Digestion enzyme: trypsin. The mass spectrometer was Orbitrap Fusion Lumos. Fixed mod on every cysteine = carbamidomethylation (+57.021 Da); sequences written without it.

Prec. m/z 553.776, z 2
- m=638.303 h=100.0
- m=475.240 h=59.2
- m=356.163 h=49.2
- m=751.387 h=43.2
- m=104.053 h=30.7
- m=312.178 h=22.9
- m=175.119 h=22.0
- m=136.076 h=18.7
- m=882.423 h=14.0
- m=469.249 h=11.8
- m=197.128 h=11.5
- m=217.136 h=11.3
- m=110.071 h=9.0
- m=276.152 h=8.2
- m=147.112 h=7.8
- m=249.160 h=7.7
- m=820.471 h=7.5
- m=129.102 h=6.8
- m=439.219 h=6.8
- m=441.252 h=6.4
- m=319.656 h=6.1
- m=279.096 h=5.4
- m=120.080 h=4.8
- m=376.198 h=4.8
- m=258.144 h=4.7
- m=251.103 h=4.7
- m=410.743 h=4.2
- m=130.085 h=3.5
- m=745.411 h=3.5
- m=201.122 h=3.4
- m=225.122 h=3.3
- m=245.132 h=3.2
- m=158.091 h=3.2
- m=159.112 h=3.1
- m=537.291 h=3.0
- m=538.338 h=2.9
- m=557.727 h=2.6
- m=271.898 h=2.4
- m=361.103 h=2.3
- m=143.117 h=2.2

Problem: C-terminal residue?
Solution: Arginine (R).

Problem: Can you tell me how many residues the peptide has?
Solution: 8 residues long.

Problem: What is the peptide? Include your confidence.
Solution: (-17.03)-QLMLYYHR (prob. 0.99)

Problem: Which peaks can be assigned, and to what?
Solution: 104.05: imm M, 110.07: imm H, 136.08: imm Y, 158.09: y1-NH3, 175.12: y1, 197.13: a2, 217.14: internal-LM-CO, 225.12: b2, 245.13: internal-LM, 312.18: y2, 319.66: y4^2+, 356.16: b3, 376.20: y5^2+, 441.25: a4, 469.25: b4, 475.24: y3, 638.30: y4, 751.39: y5, 882.42: y6

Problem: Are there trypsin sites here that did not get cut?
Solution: The peptide contains none.

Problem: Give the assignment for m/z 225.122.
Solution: At m/z 225.122 the ion is b2, which denotes the first 2 residues (QL), charge 1+.

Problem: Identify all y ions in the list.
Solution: y1, y2, y3, y4, y5 and y6.

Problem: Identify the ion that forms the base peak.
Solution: The peak at m/z 638.303 is the ion y4, which here means the last 4 residues (YYHR), charge 1+.